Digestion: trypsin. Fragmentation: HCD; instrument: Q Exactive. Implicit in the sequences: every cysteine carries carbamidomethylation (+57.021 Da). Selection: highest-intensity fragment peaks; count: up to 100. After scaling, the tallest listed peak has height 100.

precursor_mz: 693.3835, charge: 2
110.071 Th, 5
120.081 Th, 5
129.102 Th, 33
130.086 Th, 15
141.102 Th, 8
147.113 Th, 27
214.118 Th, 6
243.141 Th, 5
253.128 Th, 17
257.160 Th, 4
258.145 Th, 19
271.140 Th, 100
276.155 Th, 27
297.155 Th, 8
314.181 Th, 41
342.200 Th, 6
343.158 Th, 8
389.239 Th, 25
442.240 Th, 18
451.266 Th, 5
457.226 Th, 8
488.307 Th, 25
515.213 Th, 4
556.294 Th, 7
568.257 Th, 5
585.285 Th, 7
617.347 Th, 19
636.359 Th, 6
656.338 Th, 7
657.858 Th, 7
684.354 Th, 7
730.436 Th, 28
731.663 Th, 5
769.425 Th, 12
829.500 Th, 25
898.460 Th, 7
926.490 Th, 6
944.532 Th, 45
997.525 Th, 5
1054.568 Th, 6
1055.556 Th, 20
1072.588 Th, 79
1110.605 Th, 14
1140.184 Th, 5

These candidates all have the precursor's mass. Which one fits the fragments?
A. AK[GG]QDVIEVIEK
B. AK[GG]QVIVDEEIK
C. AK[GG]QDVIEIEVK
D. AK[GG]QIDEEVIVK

A; AK[GG]QDVIEVIEK. Matches among the b and y ions: 17 for A, 8 for B, 13 for C and 6 for D.

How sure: very strong, 99%
What each peak is: 129.102 y(1)-H2O | 130.086 y(1)-NH3 | 147.113 y(1) | 258.145 y(2)-H2O | 276.155 y(2) | 297.155 b(2)-NH3 | 314.181 b(2) | 342.200 int(VIE) | 343.158 int(QDV) | 389.239 y(3) | 442.240 b(3) | 457.226 int(DVIE) | 488.307 y(4) | 617.347 y(5) | 656.338 b(5) | 657.858 y(10)^2+ | 730.436 y(6) | 769.425 b(6) | 829.500 y(7) | 898.460 b(7) | 944.532 y(8) | 997.525 b(8) | 1054.568 y(9)-H2O | 1055.556 y(9)-NH3 | 1072.588 y(9) | 1110.605 b(9)